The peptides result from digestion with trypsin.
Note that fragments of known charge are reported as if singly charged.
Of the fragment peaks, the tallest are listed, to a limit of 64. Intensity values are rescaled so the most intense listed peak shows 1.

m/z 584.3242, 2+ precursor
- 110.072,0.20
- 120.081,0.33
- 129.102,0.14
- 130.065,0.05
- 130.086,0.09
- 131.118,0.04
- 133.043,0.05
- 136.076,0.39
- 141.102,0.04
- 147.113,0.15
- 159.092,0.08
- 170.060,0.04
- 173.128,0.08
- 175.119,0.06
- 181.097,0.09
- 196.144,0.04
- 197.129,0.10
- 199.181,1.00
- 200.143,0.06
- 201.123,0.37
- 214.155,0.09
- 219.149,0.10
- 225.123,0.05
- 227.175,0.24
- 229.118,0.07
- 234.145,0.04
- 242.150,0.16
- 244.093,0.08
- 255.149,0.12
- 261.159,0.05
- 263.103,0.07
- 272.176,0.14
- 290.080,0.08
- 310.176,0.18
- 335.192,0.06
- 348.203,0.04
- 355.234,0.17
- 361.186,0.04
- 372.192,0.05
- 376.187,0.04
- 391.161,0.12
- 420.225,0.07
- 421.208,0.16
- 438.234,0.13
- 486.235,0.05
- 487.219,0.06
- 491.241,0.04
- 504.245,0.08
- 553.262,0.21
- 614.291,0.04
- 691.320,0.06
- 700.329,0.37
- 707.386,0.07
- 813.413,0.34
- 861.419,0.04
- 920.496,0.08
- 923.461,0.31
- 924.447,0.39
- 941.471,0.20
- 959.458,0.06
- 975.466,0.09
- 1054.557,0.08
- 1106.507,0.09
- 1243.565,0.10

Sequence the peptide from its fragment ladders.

Charge 2+ and m/z 584.3242 put the neutral mass of the precursor at 1166.634 Da.

y series, read from the C-terminus, beginning at water plus a proton (19.018):
y1 147.113: +128.095 = K
y2 310.176: +163.063 = Y
y3 438.234: +128.058 = Q
y4 553.262: +115.028 = D
y5 700.329: +147.067 = F
y6 813.413: +113.084 = L/I
y7 941.471: +128.058 = Q
y8 1054.557: +113.086 = L/I
Going from the last y ion to the whole peptide (MH+): 113.08 = L/I

b series, read from the N-terminus, starting from a proton (1.007):
b2 227.175: +226.168 = tentatively L/I + L/I
b3 355.234: +128.059 = Q

IIQLFDQYK is the matched peptide, and its calculated mass is 1166.634 Da. Caveat: nothing in these steps tells L from I.

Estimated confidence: 99%
Ions assigned: F immonium at 120.08, y1-H2O at 129.10, y1-NH3 at 130.09, Y immonium at 136.08, y1 at 147.11, a2 at 199.18, internal IQ-CO at 214.16, b2 at 227.18, internal IQ at 242.15, internal DQ at 244.09, internal LF at 261.16, internal FD at 263.10, y2 at 310.18, b3 at 355.23, internal LFD at 376.19, internal FDQ at 391.16, y3-H2O at 420.23, y3-NH3 at 421.21, y3 at 438.23, internal QLFD at 504.25, y4 at 553.26, y5 at 700.33, y6 at 813.41, y7-H2O at 923.46, y7-NH3 at 924.45, y7 at 941.47, y8 at 1054.56